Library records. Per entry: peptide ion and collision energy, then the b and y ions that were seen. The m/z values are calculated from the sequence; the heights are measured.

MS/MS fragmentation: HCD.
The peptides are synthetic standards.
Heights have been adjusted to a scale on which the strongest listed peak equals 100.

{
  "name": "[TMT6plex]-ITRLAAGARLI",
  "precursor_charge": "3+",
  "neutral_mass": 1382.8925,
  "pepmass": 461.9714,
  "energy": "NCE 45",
  "peaks": [[132.10, 22, "y1"], [245.19, 15, "y2"], [300.71, 50, "b3 2+"], [343.25, 100, "b1"], [357.25, 4, "b4 2+"], [392.77, 12, "b5 2+"], [401.29, 8, "y3"], [428.28, 8, "b6 2+"], [444.30, 47, "b2"], [456.80, 66, "b7 2+"], [470.81, 4, "y9 2+"], [472.32, 8, "y4"], [492.31, 41, "b8 2+"], [521.33, 12, "y10 2+"], [529.35, 55, "y5"], [600.38, 68, "y6"], [671.42, 84, "y7"], [784.50, 30, "y8"], [912.58, 9, "b7"], [940.61, 8, "y9"], [983.62, 7, "b8"]]
}

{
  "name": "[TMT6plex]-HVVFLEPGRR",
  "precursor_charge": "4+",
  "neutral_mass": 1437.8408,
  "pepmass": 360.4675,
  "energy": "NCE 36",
  "peaks": [[175.12, 40, "y1"], [184.12, 13, "b1 2+"], [194.62, 1, "y3 2+"], [233.65, 3, "b2 2+"], [243.15, 53, "y4 2+"], [283.19, 3, "b3 2+"], [307.67, 4, "y5 2+"], [331.22, 1, "y2"], [364.21, 9, "y6 2+"], [367.23, 100, "b1"], [388.24, 2, "y3"], [437.75, 23, "y7 2+"], [466.30, 30, "b2"], [485.29, 18, "y4"], [487.28, 6, "y8 2+"], [565.37, 8, "b3"], [614.34, 5, "y5"], [712.43, 3, "b4"], [727.42, 3, "y6"], [874.49, 1, "y7"]]
}

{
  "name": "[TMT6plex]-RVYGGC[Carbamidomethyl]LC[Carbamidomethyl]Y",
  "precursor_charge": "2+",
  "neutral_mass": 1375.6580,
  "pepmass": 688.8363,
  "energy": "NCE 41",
  "peaks": [[182.08, 30, "y1"], [342.11, 48, "y2"], [353.22, 12, "b4 2+"], [381.73, 30, "b5 2+"], [386.27, 44, "b1"], [461.74, 100, "b6 2+"], [485.34, 8, "b2"], [518.28, 13, "b7 2+"], [598.30, 3, "b8 2+"], [648.40, 6, "b3"], [705.42, 18, "b4"], [762.45, 53, "b5"], [922.48, 43, "b6"], [1035.56, 8, "b7"]]
}